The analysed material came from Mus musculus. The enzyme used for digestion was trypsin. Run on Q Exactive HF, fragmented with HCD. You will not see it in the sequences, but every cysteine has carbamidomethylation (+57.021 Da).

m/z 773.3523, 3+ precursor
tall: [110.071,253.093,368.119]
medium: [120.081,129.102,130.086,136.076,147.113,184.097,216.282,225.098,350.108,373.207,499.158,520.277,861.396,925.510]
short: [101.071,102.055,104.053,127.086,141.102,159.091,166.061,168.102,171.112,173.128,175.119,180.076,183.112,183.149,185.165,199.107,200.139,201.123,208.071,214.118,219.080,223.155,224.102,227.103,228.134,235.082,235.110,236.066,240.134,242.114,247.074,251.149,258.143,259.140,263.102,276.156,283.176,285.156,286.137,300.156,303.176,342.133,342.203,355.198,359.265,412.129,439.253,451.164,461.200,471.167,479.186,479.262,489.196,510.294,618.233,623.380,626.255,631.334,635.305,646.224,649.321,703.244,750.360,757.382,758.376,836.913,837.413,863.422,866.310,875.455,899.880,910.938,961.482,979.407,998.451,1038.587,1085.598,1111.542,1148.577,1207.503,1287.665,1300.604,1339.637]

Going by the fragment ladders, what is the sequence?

The precursor ion (m/z 773.3523, charge 3+) has a neutral mass of 2317.035 Da.

y series from the C-terminal end, starting value H2O + H+ (19.018):
y1 147.113: +128.095 = K
y2 276.156: +129.043 = E
y3 373.207: +97.051 = P
y4 520.277: +147.070 = F
y5 635.305: +115.028 = D
y7 861.396: +226.091 = tentatively E + P, order unknown
y8 998.451: +137.055 = H
y9 1111.542: +113.091 = L/I
y? 1339.637: +228.095 = tentatively D + L/I, or E + V, or M + P, or N + N, order unknown
MH+ exceeds the last y ion by 978.41, corresponding to an open gap

b series read N-terminus first; origin at a proton (1.007):
b2 253.093: +252.086 = tentatively D + H, order unknown
b3 368.119: +115.026 = D
b4 499.158: +131.039 = M
b5 646.224: +147.066 = F
b6 703.244: +57.020 = G
b7 866.310: +163.066 = Y
b8 979.407: +113.097 = L/I
b? 1207.503: +228.096 = tentatively D + L/I, or E + V, or M + P, or N + N, order unknown

These steps get as far as (252.086 Da)DMFGYL(228.096 Da)LH(226.091 Da)DFPEK, leaving the gaps open. L = Leu or Ile.

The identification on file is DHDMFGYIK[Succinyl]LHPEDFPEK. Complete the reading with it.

252.086: DH, 252.086 by calculation
228.096: K[Succinyl], 228.111 by calculation
226.091: PE, 226.095 by calculation
The peptide's calculated mass is 2317.036 Da.

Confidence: very strong
Fragment matches: b2 (253.093), b3 (368.119), imm. H (110.071), y3 (373.207), y1 (147.113), y1-H2O (129.102), y7 (861.396), imm. F (120.081), imm. Y (136.076), a2 (225.098), y4 (520.277), y1-NH3 (130.086), b4 (499.158), b3-H2O (350.108), PE internal (227.103), b2-H2O (235.082), y8 (998.451), b7 (866.310), y2 (276.156), LH internal (251.149), IK[Succinyl] internal (342.203), PE-CO internal (199.107), b5 (646.224), y2-H2O (258.143), b8 (979.407), b6 (703.244), DM internal (247.074), y9 (1111.542), PEDF internal (489.196), y3-H2O (355.198), a4 (471.167), a5 (618.233), b9 (1207.503), LH-CO internal (223.155), y13²⁺ iso1 (837.413), DM-CO internal (219.080), imm. M (104.053), y5 (635.305), b14²⁺ (899.880), HPED internal (479.186), imm. E (102.055), DF internal (263.102), y10 (1339.637), K[Succinyl]LH internal (479.262), DMFG internal (451.164), y13²⁺ (836.913)